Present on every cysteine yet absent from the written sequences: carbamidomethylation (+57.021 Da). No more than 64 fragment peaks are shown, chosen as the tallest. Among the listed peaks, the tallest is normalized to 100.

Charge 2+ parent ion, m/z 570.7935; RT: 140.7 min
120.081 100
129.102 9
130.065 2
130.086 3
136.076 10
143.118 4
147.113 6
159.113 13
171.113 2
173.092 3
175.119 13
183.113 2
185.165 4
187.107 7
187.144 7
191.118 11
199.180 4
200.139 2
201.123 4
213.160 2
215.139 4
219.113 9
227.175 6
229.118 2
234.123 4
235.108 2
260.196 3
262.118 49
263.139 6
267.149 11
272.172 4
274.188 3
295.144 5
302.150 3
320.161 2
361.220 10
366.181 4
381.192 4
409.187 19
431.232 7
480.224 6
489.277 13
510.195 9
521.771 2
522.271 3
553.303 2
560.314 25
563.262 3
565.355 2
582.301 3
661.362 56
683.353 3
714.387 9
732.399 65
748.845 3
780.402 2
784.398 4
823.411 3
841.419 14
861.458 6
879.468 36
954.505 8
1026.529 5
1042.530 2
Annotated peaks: imm(F) (120.081) | internal SV-CO (159.113) | internal AT (173.092) | y_1 (175.119) | internal SV (187.107) | internal FA-CO (191.118) | internal FA (219.113) | a_2 (234.123) | b_2 (262.118) | internal FF-CO (267.149) | y_2 (274.188) | internal FF (295.144) | internal FAT-H2O (302.150) | internal FAT (320.161) | y_3 (361.220) | internal FFA (366.181) | a_3 (381.192) | b_3 (409.187) | y_8-H2O(2+) (431.232) | b_4 (480.224) | y_4 (489.277) | y_5 (560.314) | b_5-H2O (563.262) | y_6 (661.362) | y_7-H2O (714.387) | y_7 (732.399) | y_8-H2O (861.458) | y_8 (879.468) | y_9 (1026.529)
Top candidate: (carb)-AFFATAQSVR (0.85)
PTMs: carbamylation on the N-terminus
Formula: C51H77N15O15
Mass error: +0.1 ppm
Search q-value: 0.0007
Measured neutral mass: 1139.572 Da

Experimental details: Recorded for this sample: organism: human gut microbiota; material: fecal microbes (stool). The enzyme used for digestion was trypsin. The fragmentation method was HCD, and the measurements were made on Orbitrap Fusion.